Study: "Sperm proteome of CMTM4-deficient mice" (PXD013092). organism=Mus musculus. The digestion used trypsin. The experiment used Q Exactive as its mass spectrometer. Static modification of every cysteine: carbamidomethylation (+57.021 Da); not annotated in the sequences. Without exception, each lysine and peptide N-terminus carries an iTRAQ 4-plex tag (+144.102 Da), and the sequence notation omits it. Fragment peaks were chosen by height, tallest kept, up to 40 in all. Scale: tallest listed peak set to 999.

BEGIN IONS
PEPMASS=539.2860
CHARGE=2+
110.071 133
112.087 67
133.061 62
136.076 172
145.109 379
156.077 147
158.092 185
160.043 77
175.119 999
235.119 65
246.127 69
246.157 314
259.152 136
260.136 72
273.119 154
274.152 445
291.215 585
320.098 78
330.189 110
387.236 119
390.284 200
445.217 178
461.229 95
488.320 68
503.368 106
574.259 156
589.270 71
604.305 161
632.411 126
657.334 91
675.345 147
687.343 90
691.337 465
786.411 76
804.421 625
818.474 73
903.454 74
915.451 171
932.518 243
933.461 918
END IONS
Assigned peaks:
- 112.087: imm(R-NH3)
- 145.109: whole tag
- 158.092: y1-NH3
- 175.119: y1
- 246.157: a1
- 273.119: y2-NH3
- 274.152: b1
- 387.236: b2
- 604.305: y6
- 657.334: b6-H2O
- 675.345: b6
- 691.337: y7
- 786.411: y8-H2O
- 804.421: y8
- 903.454: b8
Assignment: ELSGSGLDR
Reliability: firm
Modifications: only the fixed ones; Chemical formula: C41[13C]3H76N13[15N]O17; Monoisotopic mass: 1076.5584 Da; Observed mass: 1076.557 Da; Order not shown by the fragments: G4-G6, L7-D8